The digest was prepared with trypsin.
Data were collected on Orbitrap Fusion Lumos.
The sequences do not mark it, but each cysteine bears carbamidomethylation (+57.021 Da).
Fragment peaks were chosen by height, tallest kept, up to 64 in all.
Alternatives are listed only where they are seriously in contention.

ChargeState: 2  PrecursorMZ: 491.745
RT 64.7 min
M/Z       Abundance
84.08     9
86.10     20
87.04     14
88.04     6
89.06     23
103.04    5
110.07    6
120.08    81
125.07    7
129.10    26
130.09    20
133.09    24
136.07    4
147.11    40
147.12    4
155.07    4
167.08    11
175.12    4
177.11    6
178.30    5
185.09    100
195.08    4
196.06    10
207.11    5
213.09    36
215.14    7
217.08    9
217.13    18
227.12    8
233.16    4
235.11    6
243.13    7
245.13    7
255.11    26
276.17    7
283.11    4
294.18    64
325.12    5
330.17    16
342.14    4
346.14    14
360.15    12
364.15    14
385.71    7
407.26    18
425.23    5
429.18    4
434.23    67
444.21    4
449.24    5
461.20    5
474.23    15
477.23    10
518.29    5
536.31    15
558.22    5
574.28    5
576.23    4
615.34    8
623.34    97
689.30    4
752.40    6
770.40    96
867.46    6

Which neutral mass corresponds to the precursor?
In daltons, 981.475, from (m/z − 1.00728) × 2.

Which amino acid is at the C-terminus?
Lysine (K)

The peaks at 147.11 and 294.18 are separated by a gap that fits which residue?
Subtraction gives 147.07, which matches the residue mass of phenylalanine (F) (147.07).

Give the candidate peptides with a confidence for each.
DPFSEIFK
Match probability: 0.99

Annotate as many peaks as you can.
K-NH3 immonium 84.08, L/I immonium 86.10, a1 88.04, F immonium 120.08, y1-H2O 129.10, y1-NH3 130.09, y1 147.11, a2 185.09, b2-H2O 195.08, int FS-CO 207.11, b2 213.09, int EI-CO 215.14, int SE 217.08, int PF-CO 217.13, int FS 235.11, int EI 243.13, int PF 245.13, y2-H2O 276.17, y2 294.18, int SEI 330.17, b3-H2O 342.14, int FSE-H2O 346.14, b3 360.15, int FSE 364.15, y6(2+) 385.71, y3 407.26, y7-H2O(2+) 425.23, b4-H2O 429.18, y7(2+) 434.23, int PFSE 461.20, int FSEI 477.23, y4-H2O 518.29, y4 536.31, b5-H2O 558.22, int PFSEI 574.28, b5 576.23, y5 623.34, y6-H2O 752.40, y6 770.40, y7 867.46

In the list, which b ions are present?
b2, b3 and b5.

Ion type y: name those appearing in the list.
y1, y2, y3, y4, y5, y6 and y7.

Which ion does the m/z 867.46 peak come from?
mz=867.46; ion=y7; description=the last 7 residues (PFSEIFK), charge 1+